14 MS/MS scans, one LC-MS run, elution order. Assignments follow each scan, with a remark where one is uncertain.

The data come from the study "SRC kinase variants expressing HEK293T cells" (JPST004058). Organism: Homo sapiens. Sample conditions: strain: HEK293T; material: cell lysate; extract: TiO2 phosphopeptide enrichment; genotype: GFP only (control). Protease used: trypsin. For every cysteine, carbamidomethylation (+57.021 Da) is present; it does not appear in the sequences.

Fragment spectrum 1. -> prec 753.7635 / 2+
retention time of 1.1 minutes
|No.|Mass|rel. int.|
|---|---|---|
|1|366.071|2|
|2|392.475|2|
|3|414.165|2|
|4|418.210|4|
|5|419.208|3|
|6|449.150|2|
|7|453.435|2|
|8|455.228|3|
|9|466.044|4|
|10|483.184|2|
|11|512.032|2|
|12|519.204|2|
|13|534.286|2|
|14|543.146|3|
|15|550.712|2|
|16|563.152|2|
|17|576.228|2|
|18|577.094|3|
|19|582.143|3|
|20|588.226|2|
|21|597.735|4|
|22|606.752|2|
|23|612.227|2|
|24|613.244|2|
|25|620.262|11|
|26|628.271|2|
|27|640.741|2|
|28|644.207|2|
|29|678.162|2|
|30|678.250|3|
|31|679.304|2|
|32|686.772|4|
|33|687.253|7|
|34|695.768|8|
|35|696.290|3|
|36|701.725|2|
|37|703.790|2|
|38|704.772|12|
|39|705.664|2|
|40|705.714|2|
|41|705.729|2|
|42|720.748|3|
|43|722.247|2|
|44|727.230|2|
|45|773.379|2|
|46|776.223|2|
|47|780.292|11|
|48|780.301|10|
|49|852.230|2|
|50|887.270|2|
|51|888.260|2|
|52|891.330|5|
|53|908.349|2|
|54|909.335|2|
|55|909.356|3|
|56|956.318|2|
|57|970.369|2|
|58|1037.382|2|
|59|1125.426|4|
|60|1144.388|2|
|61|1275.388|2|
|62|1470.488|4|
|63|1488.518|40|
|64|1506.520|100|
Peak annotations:
b3-17: 366.071
y4: 418.210
y9^2: 519.204
b5-17: 582.143
y6: 620.262
y12-98^2: 640.741
p-98^2: 704.772
b6: 727.230
y7: 780.292
b7: 887.270
y8-17: 891.330
y8: 908.349
y9: 1037.382
b11: 1275.388
p: 1506.520
Hits:
1. QSS[+79.9663]SEQCSDGEGR [50%]
2. QS[+79.9663]SSEQCSDGEGR [35%]
3. QSSS[+79.9663]EQCSDGEGR [10%]
Same sequence; the site is what is uncertain.

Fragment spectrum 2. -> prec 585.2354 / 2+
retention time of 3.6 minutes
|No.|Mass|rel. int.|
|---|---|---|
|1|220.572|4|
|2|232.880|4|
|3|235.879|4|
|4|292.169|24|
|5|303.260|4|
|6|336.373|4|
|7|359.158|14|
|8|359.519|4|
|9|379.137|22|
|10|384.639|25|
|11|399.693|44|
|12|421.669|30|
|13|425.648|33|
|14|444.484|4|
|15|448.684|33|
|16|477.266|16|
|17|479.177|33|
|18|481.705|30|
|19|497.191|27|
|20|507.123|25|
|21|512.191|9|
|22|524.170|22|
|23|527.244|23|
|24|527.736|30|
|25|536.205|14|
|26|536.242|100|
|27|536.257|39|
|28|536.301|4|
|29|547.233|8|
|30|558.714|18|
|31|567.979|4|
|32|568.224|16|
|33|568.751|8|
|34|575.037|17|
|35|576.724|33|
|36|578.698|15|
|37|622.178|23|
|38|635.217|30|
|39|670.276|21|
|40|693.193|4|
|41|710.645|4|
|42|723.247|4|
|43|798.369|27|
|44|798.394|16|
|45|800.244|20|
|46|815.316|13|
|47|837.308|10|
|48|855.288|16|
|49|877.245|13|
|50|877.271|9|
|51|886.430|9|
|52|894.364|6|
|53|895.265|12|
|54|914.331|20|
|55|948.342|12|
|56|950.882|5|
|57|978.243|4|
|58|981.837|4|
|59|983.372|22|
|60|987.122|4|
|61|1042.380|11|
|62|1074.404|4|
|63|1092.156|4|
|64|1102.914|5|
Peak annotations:
y7-98^2: 399.693
y7^2: 448.684
y4: 477.266
int(SHS[+79.9663]D): 507.123
b8^2: 512.191
p-98^2: 536.242
p-17^2: 576.724
b5: 693.193
y7-98: 798.369
b7-18: 877.245
b7: 895.265
y8: 983.372
Hits:
1. WSHS[+79.9663]DSDKK [90%]

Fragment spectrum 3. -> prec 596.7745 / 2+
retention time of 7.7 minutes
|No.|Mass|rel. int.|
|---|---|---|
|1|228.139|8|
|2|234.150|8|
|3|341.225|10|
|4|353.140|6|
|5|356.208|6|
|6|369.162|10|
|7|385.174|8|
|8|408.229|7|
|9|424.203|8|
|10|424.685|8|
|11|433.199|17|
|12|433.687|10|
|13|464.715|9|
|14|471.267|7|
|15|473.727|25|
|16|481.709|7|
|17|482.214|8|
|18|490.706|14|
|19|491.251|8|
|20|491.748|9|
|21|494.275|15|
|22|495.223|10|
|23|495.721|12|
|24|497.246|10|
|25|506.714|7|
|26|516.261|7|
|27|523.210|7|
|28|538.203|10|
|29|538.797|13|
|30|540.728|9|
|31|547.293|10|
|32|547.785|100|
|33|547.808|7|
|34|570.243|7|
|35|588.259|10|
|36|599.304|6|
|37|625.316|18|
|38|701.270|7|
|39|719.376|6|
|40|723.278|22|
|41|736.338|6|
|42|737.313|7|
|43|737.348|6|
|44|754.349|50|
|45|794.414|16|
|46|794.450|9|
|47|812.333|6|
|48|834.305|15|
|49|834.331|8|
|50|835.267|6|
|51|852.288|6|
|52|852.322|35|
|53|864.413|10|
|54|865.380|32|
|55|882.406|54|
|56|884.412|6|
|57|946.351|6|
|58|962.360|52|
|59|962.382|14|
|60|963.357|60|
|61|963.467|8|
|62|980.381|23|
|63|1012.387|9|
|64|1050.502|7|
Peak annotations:
b3: 341.225
y6-18^2: 353.140
y5-98: 497.246
y4: 538.203
p-98^2: 547.785
p-17^2: 588.259
y6-98: 625.316
y6: 723.278
y7-98: 754.349
y7-18: 834.305
y7: 852.322
y8-98: 882.406
y8-18: 962.382
y8-17: 963.357
y8: 980.381
Hits:
1. LVQEQGSHS[+79.9663]K [60%]
2. LVQEQGS[+79.9663]HSK [40%]
Same sequence; the site is what is uncertain.

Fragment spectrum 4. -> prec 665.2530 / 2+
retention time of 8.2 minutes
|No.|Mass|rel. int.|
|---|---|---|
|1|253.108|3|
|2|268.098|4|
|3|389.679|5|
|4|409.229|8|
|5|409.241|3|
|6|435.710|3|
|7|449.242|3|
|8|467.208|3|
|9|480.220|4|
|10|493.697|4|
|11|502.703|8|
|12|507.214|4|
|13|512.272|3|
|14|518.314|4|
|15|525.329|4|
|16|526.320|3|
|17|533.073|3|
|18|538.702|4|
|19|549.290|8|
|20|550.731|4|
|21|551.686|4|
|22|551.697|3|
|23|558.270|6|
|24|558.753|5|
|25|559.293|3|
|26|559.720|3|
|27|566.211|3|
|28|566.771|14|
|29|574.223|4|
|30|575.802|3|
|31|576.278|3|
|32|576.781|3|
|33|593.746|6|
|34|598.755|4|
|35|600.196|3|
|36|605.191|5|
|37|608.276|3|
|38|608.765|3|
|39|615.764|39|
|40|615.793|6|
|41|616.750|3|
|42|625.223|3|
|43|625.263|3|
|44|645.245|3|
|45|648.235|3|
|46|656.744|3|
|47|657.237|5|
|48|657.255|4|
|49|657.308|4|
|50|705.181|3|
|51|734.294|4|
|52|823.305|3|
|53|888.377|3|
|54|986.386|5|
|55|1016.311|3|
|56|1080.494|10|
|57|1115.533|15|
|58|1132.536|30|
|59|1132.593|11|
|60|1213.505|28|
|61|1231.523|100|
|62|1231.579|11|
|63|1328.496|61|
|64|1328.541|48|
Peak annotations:
y3: 409.229
y9-98^2: 502.703
y5-98: 549.290
y9^2: 551.686
y10-98^2: 559.720
y10-17^2: 600.196
p-17^2: 656.744
y6: 734.294
b8-98: 823.305
Hits:
1. LNS[+79.9663]SNSAS[+79.9663]PHR [60%]
2. LNSS[+79.9663]NSAS[+79.9663]PHR [25%]
Same sequence; the site is what is uncertain.

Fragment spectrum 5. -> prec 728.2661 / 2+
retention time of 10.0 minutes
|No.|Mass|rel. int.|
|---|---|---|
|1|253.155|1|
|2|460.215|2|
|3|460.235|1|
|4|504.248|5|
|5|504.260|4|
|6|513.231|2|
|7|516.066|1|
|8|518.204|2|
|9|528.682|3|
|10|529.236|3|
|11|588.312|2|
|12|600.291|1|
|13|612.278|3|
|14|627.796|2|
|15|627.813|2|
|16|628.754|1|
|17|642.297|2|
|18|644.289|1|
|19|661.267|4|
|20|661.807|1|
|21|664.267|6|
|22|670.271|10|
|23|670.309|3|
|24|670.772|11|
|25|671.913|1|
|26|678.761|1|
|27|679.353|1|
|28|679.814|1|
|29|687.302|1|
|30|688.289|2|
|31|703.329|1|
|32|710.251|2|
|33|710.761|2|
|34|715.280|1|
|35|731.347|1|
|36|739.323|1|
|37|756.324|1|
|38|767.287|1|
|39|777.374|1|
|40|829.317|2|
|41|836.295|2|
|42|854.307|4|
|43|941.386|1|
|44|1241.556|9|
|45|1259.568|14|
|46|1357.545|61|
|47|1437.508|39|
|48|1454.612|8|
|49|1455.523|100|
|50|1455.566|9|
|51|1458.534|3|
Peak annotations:
b4: 460.215
y4: 504.248
b5-98: 529.236
b7-98: 687.302
y7-98: 731.347
b7-18: 767.287
y7: 829.317
b8-98: 854.307
p: 1455.523
Hits:
1. ERSSS[+79.9663]ASS[+79.9663]PEMK [75%]
2. ERS[+79.9663]SSASS[+79.9663]PEMK [5%]
Same sequence; the site is what is uncertain.

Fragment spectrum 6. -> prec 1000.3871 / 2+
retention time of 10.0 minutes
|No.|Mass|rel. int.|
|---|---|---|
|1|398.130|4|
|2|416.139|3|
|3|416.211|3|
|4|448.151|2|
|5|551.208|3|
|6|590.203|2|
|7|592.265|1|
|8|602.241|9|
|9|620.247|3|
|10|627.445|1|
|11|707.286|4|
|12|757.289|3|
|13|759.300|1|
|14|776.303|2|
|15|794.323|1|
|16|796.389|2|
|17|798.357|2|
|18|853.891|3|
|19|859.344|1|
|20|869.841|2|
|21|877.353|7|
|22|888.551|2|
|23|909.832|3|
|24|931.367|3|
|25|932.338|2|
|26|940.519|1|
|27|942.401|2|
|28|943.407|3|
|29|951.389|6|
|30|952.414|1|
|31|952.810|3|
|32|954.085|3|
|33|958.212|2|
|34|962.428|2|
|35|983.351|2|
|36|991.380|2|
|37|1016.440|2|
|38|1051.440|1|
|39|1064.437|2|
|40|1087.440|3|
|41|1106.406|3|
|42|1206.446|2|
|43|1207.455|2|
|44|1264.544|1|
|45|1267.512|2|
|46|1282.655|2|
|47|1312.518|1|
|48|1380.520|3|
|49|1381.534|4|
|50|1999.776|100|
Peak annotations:
b5-18: 416.139
y4: 416.211
b7-18: 602.241
b7: 620.247
b8: 707.286
y7: 757.289
b9-18: 776.303
b9: 794.323
b10-18: 877.353
p-98^2: 951.389
p-18^2: 991.380
y12: 1206.446
y12+i: 1207.455
b15-18: 1312.518
y14: 1380.520
y14+i: 1381.534
p: 1999.776
Hits:
1. DSGSSSVSSTSSSSSSS[+79.9663]PGDK [45%]
2. DSGSSSVSSTSSSSS[+79.9663]SSPGDK [15%]
3. DSGSSSVSSTSSSSSS[+79.9663]SPGDK [10%]
Same sequence; the site is what is uncertain.

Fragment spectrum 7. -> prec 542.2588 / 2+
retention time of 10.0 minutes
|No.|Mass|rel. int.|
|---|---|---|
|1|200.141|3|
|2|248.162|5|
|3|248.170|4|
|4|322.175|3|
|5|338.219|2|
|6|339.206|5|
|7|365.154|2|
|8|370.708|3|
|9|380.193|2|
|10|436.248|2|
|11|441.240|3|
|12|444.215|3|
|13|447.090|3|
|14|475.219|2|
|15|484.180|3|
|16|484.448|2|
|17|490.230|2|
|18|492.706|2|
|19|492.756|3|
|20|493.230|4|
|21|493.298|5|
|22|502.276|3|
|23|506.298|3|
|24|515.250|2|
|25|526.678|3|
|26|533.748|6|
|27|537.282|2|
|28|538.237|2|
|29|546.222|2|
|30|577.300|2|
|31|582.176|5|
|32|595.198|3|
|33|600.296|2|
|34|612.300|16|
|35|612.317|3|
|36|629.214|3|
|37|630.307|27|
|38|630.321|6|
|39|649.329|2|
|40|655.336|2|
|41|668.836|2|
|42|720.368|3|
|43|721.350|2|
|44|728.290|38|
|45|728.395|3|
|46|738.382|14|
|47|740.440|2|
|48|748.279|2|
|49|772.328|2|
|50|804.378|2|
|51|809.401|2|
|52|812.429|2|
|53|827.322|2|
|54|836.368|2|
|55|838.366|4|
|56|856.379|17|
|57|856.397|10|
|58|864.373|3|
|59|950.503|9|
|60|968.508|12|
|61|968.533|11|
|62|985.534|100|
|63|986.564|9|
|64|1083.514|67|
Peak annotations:
a2: 200.141
y2: 248.162
b3-18: 338.219
b3-17: 339.206
b4-17: 436.248
p-17^2: 533.748
int(PSS[+79.9663]ET): 582.176
y6-98: 630.307
y6: 728.290
b7-98: 738.382
b7: 836.368
y7-18: 838.366
y7: 856.379
p: 1083.514
Hits:
1. NLKPSS[+79.9663]ETK [45%]
2. NLKPS[+79.9663]SETK [40%]
Same sequence; the site is what is uncertain.

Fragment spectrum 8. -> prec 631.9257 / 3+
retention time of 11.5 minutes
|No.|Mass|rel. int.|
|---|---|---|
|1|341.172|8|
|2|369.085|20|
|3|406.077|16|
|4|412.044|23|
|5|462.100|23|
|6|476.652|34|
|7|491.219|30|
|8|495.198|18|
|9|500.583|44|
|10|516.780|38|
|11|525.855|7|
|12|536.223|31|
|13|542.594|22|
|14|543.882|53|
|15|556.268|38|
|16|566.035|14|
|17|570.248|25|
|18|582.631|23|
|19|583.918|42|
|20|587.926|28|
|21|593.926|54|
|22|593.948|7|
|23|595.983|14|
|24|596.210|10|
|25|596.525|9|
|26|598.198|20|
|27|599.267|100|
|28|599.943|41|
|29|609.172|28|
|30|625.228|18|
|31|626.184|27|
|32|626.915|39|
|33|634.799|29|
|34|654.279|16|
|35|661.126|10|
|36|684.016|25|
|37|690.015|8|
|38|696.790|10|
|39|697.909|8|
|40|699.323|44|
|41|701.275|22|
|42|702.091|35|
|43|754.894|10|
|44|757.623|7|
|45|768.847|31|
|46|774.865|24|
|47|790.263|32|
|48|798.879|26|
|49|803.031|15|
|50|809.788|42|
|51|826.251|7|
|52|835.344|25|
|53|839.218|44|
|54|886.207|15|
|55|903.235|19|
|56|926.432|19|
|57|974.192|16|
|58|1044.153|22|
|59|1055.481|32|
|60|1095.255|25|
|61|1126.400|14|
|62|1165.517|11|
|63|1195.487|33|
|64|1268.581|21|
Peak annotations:
b3: 369.085
p-98^3: 599.267
b5: 626.184
y12^2: 634.799
y13^2: 699.323
y9: 926.432
y10: 1055.481
b10: 1126.400
y12: 1268.581
Hits:
1. S[+79.9663]NSQENVEASHPSQDGK [75%]
2. SNS[+79.9663]QENVEASHPSQDGK [15%]
Same sequence; the site is what is uncertain.

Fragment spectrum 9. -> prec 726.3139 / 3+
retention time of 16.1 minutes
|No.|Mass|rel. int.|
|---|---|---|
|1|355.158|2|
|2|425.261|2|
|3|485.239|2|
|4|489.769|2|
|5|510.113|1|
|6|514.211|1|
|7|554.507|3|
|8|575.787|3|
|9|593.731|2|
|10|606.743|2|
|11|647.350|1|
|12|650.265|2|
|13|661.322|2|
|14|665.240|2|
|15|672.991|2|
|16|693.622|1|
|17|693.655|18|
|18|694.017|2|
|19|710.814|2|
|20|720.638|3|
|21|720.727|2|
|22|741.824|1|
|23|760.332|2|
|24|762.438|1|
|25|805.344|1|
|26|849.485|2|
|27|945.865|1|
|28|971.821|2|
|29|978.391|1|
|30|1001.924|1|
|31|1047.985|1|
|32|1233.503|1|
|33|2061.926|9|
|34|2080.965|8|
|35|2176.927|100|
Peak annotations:
y3: 425.261
y8^2: 489.769
y10^2: 575.787
y11-18^2: 650.265
p-98^3: 693.655
p-17^3: 720.638
y6: 762.438
y7: 849.485
b17^2: 1001.924
Hits:
1. REEQTDTS[+79.9663]DGESVTHHIR [50%]
2. REEQT[+79.9663]DTSDGESVTHHIR [25%]
3. REEQTDT[+79.9663]SDGESVTHHIR [15%]
Same sequence; the site is what is uncertain.

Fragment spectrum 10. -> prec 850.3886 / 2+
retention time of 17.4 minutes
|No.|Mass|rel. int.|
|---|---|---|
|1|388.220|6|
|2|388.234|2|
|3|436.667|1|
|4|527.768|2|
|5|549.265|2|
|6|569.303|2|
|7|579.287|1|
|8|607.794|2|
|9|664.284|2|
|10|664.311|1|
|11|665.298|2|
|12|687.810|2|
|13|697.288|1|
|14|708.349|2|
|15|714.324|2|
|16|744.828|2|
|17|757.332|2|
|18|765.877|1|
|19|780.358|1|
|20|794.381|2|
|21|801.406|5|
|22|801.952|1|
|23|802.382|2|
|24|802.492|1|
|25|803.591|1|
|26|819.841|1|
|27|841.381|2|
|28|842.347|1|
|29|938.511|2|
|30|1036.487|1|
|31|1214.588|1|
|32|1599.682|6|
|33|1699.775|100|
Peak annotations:
y4: 388.220
b5: 549.265
b11-98^2: 607.794
b6: 664.284
y6: 697.288
y13-98^2: 708.349
y13^2: 757.332
p-98^2: 801.406
p-18^2: 841.381
y9-98: 938.511
y9: 1036.487
b11-98: 1214.588
Hits:
1. VSSQFDPNKQT[+79.9663]PSGK [90%]

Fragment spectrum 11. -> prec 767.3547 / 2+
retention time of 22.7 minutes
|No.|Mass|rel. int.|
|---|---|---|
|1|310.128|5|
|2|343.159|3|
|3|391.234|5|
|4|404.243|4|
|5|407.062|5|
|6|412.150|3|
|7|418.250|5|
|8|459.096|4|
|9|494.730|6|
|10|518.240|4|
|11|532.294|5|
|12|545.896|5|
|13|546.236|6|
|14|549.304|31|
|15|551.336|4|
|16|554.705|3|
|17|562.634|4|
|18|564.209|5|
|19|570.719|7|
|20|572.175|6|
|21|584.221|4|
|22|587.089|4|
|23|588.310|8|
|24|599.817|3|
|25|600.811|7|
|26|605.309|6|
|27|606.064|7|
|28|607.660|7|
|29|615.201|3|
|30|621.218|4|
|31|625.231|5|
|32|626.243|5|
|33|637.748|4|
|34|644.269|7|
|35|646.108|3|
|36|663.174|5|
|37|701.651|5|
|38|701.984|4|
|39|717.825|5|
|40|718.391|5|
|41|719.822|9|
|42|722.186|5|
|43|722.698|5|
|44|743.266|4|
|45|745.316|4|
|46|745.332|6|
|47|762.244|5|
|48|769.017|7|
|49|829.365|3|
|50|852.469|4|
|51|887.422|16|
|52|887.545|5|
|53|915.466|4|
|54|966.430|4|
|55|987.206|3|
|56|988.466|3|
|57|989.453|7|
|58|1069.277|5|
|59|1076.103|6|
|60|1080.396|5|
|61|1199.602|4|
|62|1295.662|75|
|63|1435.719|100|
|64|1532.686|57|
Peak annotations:
y9^2: 494.730
a5: 518.240
b5: 546.236
b6-98: 549.304
y5: 588.310
y11^2: 599.817
y8: 887.422
y9: 988.466
y12: 1295.662
Hits:
1. GT[+79.9663]PPLTPSDSPQTR [90%]

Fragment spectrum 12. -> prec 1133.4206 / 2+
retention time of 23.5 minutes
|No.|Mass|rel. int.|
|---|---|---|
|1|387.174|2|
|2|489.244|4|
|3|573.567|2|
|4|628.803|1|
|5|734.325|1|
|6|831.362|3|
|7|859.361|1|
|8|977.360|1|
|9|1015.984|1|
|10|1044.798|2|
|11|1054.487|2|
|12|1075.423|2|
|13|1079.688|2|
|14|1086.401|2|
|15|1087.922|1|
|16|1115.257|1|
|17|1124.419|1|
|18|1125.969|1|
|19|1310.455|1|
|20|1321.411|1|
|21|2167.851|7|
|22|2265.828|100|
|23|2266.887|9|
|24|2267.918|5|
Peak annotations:
b4: 387.174
y4: 489.244
b8: 831.362
p-18^2: 1124.419
y11: 1321.411
p: 2265.828
Hits:
1. SPMAESLDGGCSSSS[+79.9663]EDQGER [15%]
2. SPMAESLDGGCSSS[+79.9663]SEDQGER [15%]
3. SPMAESLDGGCSS[+79.9663]SSEDQGER [15%]
4. SPMAESLDGGCS[+79.9663]SSSEDQGER [10%]
Same sequence; the site is what is uncertain.

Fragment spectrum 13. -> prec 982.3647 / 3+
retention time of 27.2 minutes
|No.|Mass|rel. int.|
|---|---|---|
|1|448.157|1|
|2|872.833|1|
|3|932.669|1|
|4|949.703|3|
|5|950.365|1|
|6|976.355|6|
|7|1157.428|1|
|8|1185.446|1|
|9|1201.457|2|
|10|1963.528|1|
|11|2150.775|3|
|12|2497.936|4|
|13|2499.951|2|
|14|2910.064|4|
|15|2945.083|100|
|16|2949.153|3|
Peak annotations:
b4: 448.157
p-98^3: 949.703
p-18^3: 976.355
y18^2: 1157.428
y17: 2150.775
y20: 2497.936
p: 2945.083
Hits:
1. EGM[+15.9949]NPSYDEYADSDEDQHDAY[+79.9663]LER [20%]
2. EGM[+15.9949]NPSYDEYADS[+79.9663]DEDQHDAYLER [15%]
3. EGM[+15.9949]NPSYDEY[+79.9663]ADSDEDQHDAYLER [15%]
Same sequence; the site is what is uncertain.

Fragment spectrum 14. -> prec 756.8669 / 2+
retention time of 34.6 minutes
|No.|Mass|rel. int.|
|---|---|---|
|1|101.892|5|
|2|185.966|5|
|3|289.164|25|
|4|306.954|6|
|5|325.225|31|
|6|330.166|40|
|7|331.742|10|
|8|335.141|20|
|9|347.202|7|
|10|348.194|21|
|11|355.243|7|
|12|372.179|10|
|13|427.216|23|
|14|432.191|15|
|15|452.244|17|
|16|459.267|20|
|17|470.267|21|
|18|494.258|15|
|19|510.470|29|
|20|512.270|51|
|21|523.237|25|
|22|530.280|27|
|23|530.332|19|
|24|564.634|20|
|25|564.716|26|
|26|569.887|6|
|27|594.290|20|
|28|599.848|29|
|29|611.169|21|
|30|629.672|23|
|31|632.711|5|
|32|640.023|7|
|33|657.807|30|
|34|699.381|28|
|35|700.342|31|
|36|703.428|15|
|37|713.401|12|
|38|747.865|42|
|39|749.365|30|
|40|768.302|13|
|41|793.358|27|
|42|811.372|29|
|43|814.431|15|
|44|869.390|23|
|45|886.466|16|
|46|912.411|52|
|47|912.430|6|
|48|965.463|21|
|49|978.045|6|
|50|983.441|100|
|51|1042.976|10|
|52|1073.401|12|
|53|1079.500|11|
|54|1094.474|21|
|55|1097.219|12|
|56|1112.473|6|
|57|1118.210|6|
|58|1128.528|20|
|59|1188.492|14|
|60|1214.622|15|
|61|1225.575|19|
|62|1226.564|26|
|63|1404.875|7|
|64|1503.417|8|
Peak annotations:
y3-17: 330.166
b5-18: 512.270
b5: 530.280
p-18^2: 747.865
y7-18: 793.358
y7: 811.372
y8-98: 814.431
y8: 912.411
y9: 983.441
b10: 1079.500
y10-18: 1094.474
y10: 1112.473
y12-98: 1214.622
y11: 1225.575
Hits:
1. SLSLEATS[+79.9663]PLSAEK [50%]
2. SLSLEATSPLS[+79.9663]AEK [45%]
Same sequence; the site is what is uncertain.